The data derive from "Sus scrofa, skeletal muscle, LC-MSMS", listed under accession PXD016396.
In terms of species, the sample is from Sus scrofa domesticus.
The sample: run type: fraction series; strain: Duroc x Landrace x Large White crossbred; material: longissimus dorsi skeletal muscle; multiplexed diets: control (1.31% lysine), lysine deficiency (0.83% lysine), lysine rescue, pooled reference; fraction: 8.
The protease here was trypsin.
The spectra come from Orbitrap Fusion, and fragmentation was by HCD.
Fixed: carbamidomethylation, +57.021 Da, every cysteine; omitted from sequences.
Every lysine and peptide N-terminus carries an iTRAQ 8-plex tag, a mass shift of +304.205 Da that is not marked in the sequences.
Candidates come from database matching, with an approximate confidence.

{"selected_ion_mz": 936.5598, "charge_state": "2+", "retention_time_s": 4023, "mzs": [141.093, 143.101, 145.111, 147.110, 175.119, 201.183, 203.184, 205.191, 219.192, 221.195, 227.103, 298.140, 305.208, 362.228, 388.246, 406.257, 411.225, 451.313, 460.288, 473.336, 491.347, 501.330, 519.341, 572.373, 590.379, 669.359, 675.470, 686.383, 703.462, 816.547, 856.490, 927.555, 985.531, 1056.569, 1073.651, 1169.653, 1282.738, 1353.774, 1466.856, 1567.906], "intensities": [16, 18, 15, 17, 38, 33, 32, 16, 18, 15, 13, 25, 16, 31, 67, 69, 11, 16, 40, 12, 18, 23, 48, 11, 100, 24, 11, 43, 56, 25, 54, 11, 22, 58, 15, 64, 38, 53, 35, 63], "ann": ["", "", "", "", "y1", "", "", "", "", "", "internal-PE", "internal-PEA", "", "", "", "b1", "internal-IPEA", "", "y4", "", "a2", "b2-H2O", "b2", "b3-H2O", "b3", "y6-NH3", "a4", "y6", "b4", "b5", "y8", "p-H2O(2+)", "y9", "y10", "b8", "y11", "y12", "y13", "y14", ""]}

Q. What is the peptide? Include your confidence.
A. {"TIAIIAEGIPEALTR": "99%"}